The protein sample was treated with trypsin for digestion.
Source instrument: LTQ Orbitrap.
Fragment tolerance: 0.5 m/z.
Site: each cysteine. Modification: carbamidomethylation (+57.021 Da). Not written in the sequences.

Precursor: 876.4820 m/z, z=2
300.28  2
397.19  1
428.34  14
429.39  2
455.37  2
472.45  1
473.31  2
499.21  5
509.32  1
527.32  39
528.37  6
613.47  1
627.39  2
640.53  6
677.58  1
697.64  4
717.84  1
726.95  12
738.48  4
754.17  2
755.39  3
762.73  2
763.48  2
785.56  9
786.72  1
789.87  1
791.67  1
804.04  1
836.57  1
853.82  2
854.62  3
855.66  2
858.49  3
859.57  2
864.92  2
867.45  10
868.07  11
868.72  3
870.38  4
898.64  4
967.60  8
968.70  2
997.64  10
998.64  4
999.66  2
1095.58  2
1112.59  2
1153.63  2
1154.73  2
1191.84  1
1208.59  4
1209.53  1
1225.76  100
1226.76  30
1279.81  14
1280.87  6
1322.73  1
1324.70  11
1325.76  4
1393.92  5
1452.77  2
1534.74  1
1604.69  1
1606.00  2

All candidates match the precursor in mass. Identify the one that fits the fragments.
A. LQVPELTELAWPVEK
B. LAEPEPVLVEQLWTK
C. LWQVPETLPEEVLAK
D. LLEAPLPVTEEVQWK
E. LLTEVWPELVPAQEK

LWQVPETLPEEVLAK, candidate C. Counting the matched b and y ions gives 3 for A, 2 for B, 16 for C, 4 for D and 3 for E.

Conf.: almost certain
Explained peaks:
y11	1225.76
b4	527.32
y11 13C	1226.76
b3	428.34
y13²⁺	726.95
y12	1324.70
precursor-H2O²⁺	867.45
y7	785.56
b8	967.60
b4 13C	528.37
a12	1393.92
y8	898.64
y12 13C	1325.76
b7	854.62
b2	300.28
y13	1452.77
b3 13C	429.39
b8 13C	968.70
b7 13C	855.66
y7 13C	786.72
b11	1322.73